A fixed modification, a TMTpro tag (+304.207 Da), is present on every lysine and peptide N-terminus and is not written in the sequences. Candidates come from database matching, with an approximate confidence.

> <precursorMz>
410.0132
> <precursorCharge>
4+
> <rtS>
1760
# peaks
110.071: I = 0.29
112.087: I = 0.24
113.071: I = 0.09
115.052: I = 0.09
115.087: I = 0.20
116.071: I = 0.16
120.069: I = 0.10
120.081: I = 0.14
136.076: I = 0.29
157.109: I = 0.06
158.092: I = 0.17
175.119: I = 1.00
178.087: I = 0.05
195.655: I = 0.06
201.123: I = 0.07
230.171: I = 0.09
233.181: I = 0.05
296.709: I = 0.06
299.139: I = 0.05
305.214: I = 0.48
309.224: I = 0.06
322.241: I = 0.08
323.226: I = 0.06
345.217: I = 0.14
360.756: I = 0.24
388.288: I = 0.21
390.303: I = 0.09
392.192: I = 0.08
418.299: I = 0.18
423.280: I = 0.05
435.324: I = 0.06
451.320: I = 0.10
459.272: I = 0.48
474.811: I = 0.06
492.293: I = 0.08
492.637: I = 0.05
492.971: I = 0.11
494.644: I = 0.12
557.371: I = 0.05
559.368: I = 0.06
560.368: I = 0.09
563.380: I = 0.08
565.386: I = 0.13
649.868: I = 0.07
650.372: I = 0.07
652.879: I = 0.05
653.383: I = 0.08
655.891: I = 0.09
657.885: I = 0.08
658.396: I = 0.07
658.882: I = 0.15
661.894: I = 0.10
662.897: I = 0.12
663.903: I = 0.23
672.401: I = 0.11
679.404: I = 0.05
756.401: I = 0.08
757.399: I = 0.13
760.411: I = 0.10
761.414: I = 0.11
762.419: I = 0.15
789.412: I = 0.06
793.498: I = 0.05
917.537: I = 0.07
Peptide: IRDIDLKR
Probability: 98%
Modifications: only the fixed ones
Elemental formula: C60[13C]14H131N17[15N]4O19
Theoretical neutral mass: 1636.0281 Da
Error: -2.7 ppm
Cleavages seen: 4 of 7
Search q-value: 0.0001
From protein: Serine/arginine-rich splicing factor 5 (SRSF5, Q13243)
Residues: 30-37
Species: Homo sapiens
Marked peaks: 175.12 is y1 | 360.76 is y3++ | 474.81 is y5++ | 418.30 is b1 | 345.22 is b3++ | 917.54 is b5 | 459.27 is b5++ | 157.11 is y1-H2O | 158.09 is y1-NH3 | 557.37 is b2-NH3 | 672.40 is b3-NH3 | 390.30 is a1 | 112.09 is imm(R-NH3) | 305.21 is tag ion

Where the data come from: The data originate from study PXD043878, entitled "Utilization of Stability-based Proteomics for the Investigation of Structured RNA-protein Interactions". The sample is from Homo sapiens. Sample conditions: strain: LNCaP; material: nuclear lysate. Cleaved with trypsin. Spectra were acquired by HCD fragmentation; the instrument was Orbitrap Exploris 480.